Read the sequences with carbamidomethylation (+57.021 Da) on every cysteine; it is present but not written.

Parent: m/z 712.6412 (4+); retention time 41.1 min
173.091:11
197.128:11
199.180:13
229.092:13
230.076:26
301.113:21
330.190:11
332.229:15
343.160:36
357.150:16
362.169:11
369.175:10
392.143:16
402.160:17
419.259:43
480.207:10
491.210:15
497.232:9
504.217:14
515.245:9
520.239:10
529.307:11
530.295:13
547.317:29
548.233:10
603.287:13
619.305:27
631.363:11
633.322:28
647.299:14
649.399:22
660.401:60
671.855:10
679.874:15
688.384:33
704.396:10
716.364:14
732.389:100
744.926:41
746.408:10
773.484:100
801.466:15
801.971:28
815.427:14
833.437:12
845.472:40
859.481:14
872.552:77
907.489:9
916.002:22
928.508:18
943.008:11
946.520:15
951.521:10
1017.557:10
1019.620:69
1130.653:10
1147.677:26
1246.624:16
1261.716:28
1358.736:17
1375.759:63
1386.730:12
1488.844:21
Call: IKEDFVLTANDLINNQFVLLQSGKK
Certainty: near certain
Calculated monoisotopic mass: 2846.5542 Da; Precursor mass error: -6.5 ppm; Bonds covered: 17 of 24; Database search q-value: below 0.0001; Protein's organism: Flavobacterium johnsoniae; Residues whose order the peaks leave open: I1-F5, N10-D11, G23-K25
Peak identities:
332.23 → y3
419.26 → y4
547.32 → y5
660.40 → y6
773.48 → y7
872.55 → y8
1019.62 → y9
1147.68 → y10
1261.72 → y11
631.36 → y11²⁺
1375.76 → y12
688.38 → y12²⁺
1488.84 → y13
744.93 → y13²⁺
801.47 → y14²⁺
916.00 → y16²⁺
951.52 → y17²⁺
633.32 → b5
732.39 → b6
845.47 → b7
946.52 → b8
1017.56 → b9
1246.62 → b11
529.31 → y5-H2O
530.30 → y5-NH3
1130.65 → y10-NH3
1358.74 → y12-NH3
679.87 → y12-NH3²⁺
907.49 → y16-NH3²⁺
943.01 → y17-NH3²⁺
928.51 → b8-H2O
704.40 → a6
173.09 → int(TA)
229.09 → int(NN)
230.08 → int(ND)
301.11 → int(AND)
343.16 → int(NDL)
357.15 → int(NNQ)
362.17 → int(DFV)
392.14 → int(EDF)
402.16 → int(TAND)
491.21 → int(EDFV)
504.22 → int(NNQF)
520.24 → int(KEDF)
801.97 → y14²⁺ iso1

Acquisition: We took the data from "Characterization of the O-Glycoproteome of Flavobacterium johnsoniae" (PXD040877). The specimen is from Flavobacterium johnsoniae UW101. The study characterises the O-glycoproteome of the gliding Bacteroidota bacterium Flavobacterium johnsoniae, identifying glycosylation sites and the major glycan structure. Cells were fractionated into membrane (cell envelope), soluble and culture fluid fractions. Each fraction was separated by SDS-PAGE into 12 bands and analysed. Conditions of this sample: strain: UW101; material: soluble fraction; extract: SDS-PAGE gel bands, trypsin digest. Enzyme: trypsin. The peptides were measured on Orbitrap Fusion Lumos.